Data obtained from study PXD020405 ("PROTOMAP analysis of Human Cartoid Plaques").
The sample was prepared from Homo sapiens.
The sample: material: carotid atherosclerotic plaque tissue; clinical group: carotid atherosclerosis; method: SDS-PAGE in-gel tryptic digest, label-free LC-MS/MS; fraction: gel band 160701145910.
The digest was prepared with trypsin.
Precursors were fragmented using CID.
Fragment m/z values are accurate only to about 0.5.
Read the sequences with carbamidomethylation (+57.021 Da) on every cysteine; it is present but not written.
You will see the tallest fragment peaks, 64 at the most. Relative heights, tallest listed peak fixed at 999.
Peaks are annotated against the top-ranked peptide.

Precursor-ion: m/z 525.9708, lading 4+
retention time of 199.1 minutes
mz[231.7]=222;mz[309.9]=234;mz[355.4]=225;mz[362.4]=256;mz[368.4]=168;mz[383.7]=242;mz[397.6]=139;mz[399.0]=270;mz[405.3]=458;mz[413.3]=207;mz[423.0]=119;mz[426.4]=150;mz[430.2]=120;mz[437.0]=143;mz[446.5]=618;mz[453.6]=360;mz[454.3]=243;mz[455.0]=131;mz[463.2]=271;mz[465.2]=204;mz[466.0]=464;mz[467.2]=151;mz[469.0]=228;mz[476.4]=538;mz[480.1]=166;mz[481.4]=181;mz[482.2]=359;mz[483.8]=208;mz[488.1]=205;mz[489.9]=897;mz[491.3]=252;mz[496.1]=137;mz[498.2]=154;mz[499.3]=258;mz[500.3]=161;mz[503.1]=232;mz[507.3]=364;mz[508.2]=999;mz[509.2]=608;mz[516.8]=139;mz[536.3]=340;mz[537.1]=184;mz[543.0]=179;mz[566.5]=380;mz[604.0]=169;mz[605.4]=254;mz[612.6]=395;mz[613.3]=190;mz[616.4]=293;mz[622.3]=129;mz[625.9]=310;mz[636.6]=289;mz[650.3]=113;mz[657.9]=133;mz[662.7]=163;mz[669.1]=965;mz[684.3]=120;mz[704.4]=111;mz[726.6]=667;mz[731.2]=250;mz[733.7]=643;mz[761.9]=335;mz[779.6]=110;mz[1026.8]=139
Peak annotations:
mz,ion
405.3,y3 +DDR
476.4,y4 +A
779.6,y6 +E[+14.0157]C
657.9,y11(2+)
491.3,b8(2+)
605.4,b10(2+) +DL
733.7,b12(2+) +LE[+14.0157]
566.5,b14(3+) +CA
Best match: VHTECCHGDLLE[+14.0157]CADDR (0.45); else VHTE[+14.0157]CCHGDLLECADDR (0.15); else VHTECCHGD[+14.0157]LLECADDR (0.15); else VHTECCHGDLLECAD[+14.0157]DR (0.05)
Measured neutral mass: 2099.854 Da